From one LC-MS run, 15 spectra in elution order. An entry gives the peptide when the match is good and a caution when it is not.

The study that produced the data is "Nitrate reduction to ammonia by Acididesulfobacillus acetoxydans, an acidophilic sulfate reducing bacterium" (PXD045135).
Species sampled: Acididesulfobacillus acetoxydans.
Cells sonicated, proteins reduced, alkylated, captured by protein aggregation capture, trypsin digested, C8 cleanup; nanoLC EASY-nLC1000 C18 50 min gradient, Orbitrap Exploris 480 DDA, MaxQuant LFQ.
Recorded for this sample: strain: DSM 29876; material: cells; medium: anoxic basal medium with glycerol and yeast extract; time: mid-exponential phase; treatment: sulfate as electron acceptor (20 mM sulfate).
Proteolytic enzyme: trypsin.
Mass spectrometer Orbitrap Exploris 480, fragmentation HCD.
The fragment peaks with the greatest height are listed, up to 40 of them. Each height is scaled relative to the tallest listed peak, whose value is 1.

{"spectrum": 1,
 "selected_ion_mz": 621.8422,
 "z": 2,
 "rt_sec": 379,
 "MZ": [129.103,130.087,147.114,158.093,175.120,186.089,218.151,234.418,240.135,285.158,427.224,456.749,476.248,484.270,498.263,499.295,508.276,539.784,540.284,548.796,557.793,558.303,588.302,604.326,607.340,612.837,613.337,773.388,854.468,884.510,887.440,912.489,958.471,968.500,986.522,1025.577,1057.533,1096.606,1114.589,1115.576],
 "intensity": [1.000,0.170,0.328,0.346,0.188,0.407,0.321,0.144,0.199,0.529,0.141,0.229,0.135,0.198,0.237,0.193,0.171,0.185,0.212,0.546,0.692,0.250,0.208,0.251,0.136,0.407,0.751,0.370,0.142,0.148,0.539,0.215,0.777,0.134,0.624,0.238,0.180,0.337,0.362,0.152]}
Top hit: KQGHRQPYTK
Confidence: 95%
Competing matches: none in contention
Mods: none
Calculated monoisotopic mass: 1241.6629 Da
Cleavages seen: 6 of 9
Fragment matches: 129.103 -> y1-H2O, 130.087 -> y1-NH3, 147.114 -> y1, 240.135 -> b2-NH3, 498.263 -> b8(2+), 508.276 -> y4, 539.784 -> b9-H2O(2+), 540.284 -> b9-H2O(2+)+i, 548.796 -> b9(2+), 557.793 -> y9(2+), 607.340 -> b5, 612.837 -> parent-H2O(2+), 613.337 -> parent-NH3(2+), 968.500 -> y8-H2O, 986.522 -> y8, 1114.589 -> y9
Apparently also in the isolation window: NAVANGQNVEAR/2 at m/z 621.82, with 175.120 -> y1, 186.089 -> b2, 285.158 -> b3, 773.388 -> y7, 887.440 -> y8, 958.471 -> y9

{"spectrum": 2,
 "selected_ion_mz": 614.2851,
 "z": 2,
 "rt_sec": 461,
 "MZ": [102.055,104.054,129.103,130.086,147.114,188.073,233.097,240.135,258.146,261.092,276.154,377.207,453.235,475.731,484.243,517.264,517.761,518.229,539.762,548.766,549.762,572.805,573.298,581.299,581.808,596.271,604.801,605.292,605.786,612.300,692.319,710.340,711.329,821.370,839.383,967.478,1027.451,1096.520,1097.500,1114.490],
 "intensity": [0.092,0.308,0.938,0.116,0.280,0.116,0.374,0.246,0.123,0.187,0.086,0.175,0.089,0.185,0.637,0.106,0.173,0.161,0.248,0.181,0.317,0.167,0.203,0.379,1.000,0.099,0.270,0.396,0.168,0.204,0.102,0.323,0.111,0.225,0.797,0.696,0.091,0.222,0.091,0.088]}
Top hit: no reliable match

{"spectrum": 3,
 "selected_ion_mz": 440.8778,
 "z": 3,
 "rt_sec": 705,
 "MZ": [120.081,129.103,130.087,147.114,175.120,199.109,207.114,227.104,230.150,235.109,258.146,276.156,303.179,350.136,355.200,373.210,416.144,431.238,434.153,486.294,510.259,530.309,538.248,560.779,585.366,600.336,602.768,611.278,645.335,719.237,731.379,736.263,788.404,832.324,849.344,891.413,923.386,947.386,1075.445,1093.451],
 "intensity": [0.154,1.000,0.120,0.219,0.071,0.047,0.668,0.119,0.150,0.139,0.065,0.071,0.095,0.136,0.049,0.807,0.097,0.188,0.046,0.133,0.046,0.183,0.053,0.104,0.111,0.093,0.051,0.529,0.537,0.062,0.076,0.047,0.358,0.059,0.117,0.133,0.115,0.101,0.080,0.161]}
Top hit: none found

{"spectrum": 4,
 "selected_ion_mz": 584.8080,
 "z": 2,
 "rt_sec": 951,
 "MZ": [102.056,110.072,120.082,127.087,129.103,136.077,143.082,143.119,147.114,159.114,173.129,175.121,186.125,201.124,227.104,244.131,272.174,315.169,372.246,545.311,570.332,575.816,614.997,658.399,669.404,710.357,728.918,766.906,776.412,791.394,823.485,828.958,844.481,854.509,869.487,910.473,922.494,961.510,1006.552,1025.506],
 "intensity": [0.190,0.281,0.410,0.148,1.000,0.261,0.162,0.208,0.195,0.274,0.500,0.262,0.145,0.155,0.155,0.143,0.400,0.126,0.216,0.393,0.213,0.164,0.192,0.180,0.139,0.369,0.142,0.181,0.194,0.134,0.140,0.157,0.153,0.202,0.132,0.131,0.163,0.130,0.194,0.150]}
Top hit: no peptide assigned

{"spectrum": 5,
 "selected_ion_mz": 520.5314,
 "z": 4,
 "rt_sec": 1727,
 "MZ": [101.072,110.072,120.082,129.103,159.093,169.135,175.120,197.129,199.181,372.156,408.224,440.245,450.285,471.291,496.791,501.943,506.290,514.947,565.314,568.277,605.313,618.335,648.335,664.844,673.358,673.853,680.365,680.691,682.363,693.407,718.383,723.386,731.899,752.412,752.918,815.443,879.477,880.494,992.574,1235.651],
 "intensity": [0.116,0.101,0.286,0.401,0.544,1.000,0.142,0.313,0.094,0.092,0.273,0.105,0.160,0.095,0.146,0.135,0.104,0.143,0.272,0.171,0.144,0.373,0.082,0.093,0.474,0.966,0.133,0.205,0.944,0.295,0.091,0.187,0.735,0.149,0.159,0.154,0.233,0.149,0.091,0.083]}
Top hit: no peptide assigned

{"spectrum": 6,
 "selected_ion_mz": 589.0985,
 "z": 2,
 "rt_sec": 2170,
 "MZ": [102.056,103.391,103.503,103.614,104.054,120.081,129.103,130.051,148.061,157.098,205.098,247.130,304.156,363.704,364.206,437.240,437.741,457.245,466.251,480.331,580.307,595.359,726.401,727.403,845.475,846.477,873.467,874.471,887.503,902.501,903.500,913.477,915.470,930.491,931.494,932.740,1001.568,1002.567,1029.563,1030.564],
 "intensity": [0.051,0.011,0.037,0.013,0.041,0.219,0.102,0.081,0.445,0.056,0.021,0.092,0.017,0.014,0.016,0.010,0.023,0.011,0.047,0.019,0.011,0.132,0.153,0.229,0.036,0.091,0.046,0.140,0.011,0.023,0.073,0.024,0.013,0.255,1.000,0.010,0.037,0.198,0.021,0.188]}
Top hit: no peptide assigned
Seems to contain ions of: RPIIDMFGVE/2 at m/z 588.81, with 148.061 -> y1, 247.130 -> y2, 480.331 -> b4, 595.359 -> b5, 726.401 -> b6, 873.467 -> b7, 930.491 -> b8

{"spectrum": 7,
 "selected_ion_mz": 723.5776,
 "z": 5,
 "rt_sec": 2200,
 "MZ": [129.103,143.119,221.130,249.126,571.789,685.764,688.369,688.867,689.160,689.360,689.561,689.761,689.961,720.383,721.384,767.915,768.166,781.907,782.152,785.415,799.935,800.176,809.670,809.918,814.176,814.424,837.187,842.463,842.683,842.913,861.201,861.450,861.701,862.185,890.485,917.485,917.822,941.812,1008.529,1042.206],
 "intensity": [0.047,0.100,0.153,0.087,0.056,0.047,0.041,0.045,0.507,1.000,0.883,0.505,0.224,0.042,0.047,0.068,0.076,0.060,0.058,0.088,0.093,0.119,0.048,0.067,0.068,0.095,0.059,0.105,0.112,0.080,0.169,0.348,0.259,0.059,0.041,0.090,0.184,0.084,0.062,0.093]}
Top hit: unassigned

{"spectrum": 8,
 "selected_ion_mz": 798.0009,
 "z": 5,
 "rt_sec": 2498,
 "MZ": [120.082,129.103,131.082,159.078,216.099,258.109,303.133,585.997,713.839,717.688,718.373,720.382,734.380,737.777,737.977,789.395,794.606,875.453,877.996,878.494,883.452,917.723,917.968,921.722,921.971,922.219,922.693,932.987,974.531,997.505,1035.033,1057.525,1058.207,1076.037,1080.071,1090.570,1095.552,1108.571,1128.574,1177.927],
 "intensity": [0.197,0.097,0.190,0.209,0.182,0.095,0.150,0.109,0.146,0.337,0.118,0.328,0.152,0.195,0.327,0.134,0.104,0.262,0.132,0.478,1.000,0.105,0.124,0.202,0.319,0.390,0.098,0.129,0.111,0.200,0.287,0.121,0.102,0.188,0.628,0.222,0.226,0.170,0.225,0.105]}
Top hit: not identified

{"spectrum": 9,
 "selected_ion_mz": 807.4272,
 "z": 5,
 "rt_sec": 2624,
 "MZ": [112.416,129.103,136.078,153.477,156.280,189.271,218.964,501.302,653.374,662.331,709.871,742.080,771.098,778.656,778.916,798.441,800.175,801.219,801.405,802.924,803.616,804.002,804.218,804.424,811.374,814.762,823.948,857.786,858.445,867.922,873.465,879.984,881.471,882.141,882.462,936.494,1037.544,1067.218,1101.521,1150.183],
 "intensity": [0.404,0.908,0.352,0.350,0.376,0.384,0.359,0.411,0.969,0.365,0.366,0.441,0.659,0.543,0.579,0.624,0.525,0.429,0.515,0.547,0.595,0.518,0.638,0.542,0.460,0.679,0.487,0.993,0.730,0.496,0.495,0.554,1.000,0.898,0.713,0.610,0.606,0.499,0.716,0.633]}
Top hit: no peptide assigned

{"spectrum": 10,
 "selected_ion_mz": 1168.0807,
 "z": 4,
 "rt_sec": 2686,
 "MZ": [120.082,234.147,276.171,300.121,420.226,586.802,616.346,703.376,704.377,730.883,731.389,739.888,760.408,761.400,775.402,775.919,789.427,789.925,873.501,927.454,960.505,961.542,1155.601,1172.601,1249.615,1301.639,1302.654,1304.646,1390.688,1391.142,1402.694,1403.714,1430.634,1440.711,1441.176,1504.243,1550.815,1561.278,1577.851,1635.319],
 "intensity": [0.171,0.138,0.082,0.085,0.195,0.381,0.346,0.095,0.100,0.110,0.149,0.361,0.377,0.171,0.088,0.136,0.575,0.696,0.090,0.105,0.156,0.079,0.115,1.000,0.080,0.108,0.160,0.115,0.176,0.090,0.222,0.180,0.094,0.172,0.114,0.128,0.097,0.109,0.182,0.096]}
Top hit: unknown

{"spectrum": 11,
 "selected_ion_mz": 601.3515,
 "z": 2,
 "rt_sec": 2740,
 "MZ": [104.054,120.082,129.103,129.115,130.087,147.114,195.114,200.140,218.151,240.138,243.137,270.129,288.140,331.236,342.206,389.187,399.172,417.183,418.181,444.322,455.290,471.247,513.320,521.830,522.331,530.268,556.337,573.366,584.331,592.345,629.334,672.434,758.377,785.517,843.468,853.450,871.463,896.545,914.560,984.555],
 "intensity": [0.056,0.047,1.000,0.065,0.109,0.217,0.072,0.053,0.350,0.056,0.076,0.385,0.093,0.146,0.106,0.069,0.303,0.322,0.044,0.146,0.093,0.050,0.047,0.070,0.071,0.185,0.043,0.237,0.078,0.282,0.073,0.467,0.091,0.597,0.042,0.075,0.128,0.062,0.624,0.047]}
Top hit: [+42.0106]-EMVKVLEALK
Confidence: 35%
Competing matches: EMVK[+42.0106]VLEALK [25%]
Fragment matches (top candidate): 104.054 -> immonium M, 129.103 -> y1-H2O, 130.087 -> y1-NH3, 147.114 -> y1, 331.236 -> y3, 342.206 -> internal VLE, 530.268 -> b4, 556.337 -> y5-NH3, 573.366 -> y5, 592.345 -> parent-H2O(2+), 629.334 -> b5, 672.434 -> y6, 843.468 -> a7, 853.450 -> b7-H2O, 871.463 -> b7

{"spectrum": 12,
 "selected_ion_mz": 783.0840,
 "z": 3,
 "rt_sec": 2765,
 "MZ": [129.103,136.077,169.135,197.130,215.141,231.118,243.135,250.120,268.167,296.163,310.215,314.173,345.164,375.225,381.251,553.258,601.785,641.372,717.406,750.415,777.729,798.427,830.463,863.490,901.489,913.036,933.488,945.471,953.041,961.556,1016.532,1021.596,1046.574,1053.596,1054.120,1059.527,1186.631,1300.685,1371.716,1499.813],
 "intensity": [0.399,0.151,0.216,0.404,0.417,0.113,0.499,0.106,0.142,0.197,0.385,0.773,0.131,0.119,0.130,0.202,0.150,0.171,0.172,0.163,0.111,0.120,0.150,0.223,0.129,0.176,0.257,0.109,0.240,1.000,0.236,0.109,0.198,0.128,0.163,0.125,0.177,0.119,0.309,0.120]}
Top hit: unassigned
Seems to contain ions of: ELALPVILKANGLDALNDLVEK/3 at m/z 783.46, with 243.135 -> b2, 314.173 -> b3, 375.225 -> y3, 830.463 -> y7, 1016.532 -> y9, 1186.631 -> y11, 1371.716 -> y13, 1499.813 -> y14

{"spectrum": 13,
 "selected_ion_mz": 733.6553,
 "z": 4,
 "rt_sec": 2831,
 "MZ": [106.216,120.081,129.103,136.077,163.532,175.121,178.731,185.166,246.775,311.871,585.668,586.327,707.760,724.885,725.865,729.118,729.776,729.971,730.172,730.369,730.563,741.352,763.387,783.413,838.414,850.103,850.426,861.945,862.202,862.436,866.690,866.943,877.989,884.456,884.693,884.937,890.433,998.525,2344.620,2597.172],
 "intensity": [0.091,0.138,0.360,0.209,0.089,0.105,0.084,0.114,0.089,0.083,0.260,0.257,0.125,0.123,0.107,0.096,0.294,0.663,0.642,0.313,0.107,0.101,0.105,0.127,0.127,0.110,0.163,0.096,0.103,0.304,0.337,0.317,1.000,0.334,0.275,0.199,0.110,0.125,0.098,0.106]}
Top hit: no reliable match

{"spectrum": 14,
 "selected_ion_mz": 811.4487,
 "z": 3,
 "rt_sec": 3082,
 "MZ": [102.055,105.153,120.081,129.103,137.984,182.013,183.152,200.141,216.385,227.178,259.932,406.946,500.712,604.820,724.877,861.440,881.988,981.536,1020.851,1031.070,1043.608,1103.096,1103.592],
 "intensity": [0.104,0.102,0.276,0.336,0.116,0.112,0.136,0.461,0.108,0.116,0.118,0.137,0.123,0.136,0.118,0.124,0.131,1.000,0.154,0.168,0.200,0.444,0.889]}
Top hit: no confident match

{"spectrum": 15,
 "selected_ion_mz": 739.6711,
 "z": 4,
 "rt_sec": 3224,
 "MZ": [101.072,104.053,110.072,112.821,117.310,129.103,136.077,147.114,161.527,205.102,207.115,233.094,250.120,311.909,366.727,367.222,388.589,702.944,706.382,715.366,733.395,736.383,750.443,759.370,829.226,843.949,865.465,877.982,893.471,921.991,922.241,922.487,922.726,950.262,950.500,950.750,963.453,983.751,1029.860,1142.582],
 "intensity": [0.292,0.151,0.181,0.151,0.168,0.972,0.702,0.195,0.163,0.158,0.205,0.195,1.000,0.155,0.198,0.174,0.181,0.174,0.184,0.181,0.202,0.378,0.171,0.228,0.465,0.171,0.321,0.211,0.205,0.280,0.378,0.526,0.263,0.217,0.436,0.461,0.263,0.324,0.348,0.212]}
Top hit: no confident match